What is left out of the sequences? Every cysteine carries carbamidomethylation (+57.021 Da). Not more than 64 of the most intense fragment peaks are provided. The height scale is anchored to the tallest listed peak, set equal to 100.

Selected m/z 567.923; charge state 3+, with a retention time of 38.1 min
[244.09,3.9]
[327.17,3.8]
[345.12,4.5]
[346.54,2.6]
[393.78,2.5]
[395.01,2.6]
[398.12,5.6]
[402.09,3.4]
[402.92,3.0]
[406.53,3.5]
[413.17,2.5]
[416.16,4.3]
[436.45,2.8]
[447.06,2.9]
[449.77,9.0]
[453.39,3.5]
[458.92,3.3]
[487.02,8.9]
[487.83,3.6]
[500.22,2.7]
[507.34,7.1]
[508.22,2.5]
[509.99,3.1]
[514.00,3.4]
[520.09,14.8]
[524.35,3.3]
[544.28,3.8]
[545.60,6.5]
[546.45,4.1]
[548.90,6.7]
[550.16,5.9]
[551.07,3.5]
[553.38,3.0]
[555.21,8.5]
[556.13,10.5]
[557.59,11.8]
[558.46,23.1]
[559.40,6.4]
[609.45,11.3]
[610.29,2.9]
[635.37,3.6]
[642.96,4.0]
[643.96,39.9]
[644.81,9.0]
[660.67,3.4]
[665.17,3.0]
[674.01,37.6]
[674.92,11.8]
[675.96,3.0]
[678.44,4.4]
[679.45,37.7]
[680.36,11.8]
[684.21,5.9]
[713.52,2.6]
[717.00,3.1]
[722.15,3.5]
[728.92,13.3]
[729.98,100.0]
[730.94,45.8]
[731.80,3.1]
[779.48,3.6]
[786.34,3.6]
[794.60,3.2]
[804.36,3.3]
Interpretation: SGVTACLDFCAHAHR [near certain]
Modified residues: only the fixed ones
Bond coverage: 5 of 14
Protein: Methylcytosine dioxygenase TET2 (TET2, Q6N021)
Residues: 1369-1383
Protein's organism: Homo sapiens
Termini: one end was not made by the enzyme
Peak assignments:
- b3, 244.09
- b5, 416.16
- y7++, 449.77
- y12+++, 487.02
- y4 or y13+++, 520.09
- y9-NH3++ or y9-H2O++, 555.21
- b10++, 556.13
- y10++, 643.96
- y11++, 679.45
- y12++, 729.98
- b8, 804.36

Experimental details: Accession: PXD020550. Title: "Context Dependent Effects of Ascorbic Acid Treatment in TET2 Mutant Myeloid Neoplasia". Material from Homo sapiens was analysed. For digestion, trypsin was used. Instrument: LTQ Orbitrap Elite, CID. Expect fragment mass errors of up to 0.5 m/z.